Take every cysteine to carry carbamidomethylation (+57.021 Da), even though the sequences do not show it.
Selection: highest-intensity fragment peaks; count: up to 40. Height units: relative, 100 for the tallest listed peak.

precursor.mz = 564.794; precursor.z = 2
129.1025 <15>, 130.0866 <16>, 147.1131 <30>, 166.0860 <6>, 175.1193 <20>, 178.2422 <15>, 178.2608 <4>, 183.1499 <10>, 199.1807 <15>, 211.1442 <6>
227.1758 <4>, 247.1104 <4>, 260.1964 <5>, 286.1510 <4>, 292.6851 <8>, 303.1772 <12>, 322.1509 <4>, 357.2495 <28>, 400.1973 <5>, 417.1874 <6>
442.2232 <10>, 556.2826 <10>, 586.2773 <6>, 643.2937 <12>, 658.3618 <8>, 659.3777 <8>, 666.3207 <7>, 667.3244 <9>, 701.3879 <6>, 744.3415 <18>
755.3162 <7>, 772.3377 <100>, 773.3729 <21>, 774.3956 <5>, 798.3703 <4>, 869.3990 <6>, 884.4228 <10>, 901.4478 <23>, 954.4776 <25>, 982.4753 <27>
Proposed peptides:
1) RENWGEPLK - 99%
Modified residues: none
Intensity explained: 62%
Backbone bonds with an ion: 7 of 8
Order not fixed by the main ion series: R1-E2
Annotation:
- 147.11: y1
- 260.20: y2
- 357.25: y3
- 286.15: b2
- 400.20: b3
- 586.28: b4
- 643.29: b5
- 322.15: b5++
- 772.34: b6
- 869.40: b7
- 982.48: b8
- 129.10: y1-H2O
- 130.09: y1-NH3
- 954.48: y8-H2O
- 755.32: b6-NH3
- 744.34: a6
- 556.28: prec-NH3++
- 183.15: int PL-CO
- 211.14: int PL

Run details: This one is from Moorella thermoacetica ATCC 39073. Sample conditions: strain: ATCC 39073. The enzyme used for digestion was trypsin. MS2 spectra: HCD, acquired on Orbitrap Fusion Lumos.